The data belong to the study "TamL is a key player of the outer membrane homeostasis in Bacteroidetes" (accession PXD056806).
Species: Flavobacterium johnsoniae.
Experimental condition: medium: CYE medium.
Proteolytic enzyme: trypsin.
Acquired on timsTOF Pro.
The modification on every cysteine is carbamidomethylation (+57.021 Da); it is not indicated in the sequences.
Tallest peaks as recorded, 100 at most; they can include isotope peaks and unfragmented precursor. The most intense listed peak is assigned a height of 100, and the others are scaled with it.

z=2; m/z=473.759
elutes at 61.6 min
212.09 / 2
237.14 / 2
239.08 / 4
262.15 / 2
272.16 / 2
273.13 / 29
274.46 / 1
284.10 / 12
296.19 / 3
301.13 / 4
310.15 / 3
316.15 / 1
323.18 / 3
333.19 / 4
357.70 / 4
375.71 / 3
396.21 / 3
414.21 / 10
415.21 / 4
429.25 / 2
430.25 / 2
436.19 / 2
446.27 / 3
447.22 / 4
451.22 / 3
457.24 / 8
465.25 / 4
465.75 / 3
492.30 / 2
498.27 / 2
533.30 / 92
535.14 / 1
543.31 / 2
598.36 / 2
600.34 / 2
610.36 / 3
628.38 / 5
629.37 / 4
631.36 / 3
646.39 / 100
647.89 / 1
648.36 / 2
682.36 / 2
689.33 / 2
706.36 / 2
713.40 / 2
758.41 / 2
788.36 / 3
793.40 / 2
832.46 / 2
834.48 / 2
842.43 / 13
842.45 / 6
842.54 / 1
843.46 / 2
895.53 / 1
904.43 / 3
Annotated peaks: 646.39 y(6), 533.30 y(5), 273.13 a(2), 284.10 b(2)-NH3, 414.21 b(3), 628.38 y(6)-H2O, 301.13 b(2), 465.25 precursor-NH3²⁺, 333.19 y(3), 465.75 precursor-NH3²⁺+i, 446.27 y(4), 272.16 SIA internal, 262.15 y(2), 429.25 y(4)-NH3, 832.46 y(7)
Suggested sequence: NWLSIASR 99%
Modifications: none; Intensity explained: 70%; Bonds covered: 6 of 7; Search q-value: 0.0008; Source protein: TonB-linked outer membrane protein, SusC/RagA family (SAMN05444388_10228, A0A1M5IBV6); Position in protein: 456-463; Taxon: Flavobacterium johnsoniae; Specificity: one end was not made by the enzyme; Stretches of unproven order: S7-R8